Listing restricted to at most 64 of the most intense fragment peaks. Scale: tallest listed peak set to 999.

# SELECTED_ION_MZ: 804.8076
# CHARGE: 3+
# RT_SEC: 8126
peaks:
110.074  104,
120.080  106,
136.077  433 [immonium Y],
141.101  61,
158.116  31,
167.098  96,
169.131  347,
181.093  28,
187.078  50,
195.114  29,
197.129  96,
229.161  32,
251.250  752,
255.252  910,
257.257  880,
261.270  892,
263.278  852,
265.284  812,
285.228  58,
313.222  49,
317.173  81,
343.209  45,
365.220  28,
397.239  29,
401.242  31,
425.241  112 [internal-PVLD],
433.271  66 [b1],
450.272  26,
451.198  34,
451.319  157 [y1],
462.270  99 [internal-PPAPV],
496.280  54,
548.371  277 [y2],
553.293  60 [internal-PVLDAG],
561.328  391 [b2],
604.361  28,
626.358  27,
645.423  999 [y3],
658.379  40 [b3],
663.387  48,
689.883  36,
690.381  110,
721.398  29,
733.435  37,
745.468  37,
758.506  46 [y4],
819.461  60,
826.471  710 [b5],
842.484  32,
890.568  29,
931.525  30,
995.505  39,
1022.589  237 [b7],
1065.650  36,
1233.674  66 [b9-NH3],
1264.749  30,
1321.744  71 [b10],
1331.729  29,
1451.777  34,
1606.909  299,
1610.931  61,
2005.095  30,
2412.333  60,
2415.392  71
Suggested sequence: (tmtpro)-QQPPAPVLDAGIYIPPK(tmtpro)
Confidence: 99%
Mods: a TMTpro tag on the N-terminus and a TMTpro tag on K17
Monoisotopic mass: 2411.4074 Da
Precursor error: -2.6 ppm
Bonds covered: 10 of 16
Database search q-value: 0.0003
Organism: Cricetulus griseus
Neutral mass: 2411.401 Da
Order taken from the database: P4-A5, P6-V7, L8-A10, G11-Y13

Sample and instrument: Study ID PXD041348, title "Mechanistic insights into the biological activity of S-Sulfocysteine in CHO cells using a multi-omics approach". The sample under study is from Cricetulus griseus. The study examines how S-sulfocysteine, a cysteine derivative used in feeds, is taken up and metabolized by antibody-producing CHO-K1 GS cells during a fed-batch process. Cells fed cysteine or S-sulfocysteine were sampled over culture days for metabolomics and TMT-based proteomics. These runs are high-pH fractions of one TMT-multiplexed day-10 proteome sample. Experimental condition: run type: fraction series; strain: CHO-K1 GS; material: cells; extract: tryptic peptides, high pH reversed-phase fraction; fraction: fraction 3. Peptides were produced with trypsin as the protease. Instrument used: timsTOF Pro.